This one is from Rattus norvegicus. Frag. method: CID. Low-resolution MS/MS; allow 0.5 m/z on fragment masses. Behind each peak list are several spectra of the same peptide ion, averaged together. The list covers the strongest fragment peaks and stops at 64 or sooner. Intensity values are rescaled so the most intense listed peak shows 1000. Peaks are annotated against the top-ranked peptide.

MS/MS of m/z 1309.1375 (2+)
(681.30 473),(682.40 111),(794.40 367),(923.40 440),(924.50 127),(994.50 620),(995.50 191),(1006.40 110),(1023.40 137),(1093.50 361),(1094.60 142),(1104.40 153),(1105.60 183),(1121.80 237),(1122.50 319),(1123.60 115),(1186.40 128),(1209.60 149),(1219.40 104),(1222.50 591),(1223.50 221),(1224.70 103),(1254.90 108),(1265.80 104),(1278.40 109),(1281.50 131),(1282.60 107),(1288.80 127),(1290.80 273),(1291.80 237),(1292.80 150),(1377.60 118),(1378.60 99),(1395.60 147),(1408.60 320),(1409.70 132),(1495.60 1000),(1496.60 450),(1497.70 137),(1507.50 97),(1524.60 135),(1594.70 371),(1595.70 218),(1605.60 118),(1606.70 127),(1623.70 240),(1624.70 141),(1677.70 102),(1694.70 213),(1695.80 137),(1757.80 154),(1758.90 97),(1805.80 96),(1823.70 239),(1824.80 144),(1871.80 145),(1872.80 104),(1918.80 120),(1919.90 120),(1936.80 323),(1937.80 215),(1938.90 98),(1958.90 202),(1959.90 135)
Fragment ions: y5 681.30 | y6 794.40 | y7 923.40 | y8 994.50 | y9 1093.50 | y10 1222.50 | y11 1408.60 | y12 1495.60 | y13 1594.70 | y14 1757.80 | y15 1871.80 | y16 1958.90 | b9 1023.40 | b10 1122.50 | b11 1209.60 | b12 1395.60 | b13 1524.60 | b14 1623.70 | b15 1694.70 | b16 1823.70 | b17 1936.80 | b9-NH3 1006.40 | b10-NH3 1105.60 | b12-H2O 1377.60 | b14-NH3 1606.70 | b15-NH3 1677.70 | b16-H2O 1805.80 | y5 13C 682.40 | y7 13C 924.50 | y9 13C 1094.60 | b10 13C 1123.60 | y10 13C 1223.50 | y11 13C 1409.70 | y12 13C 1496.60 | y13 13C 1595.70 | b14 13C 1624.70 | b15 13C 1695.80 | y14 13C 1758.90 | b16 13C 1824.80 | y15 13C 1872.80 | b17 13C 1937.80 | y16 13C 1959.90
Proposed sequence: FVELGLSNYVSWEVAEIC(+57.02)TLC(+57.02)K (0.99)
Molecular formula: C118H181N27O36S2; Theoretical neutral mass: 2616.2604 Da; Backbone bonds with an ion: 12 of 21; Residues whose order the peaks leave open: F1-L6, C18-K22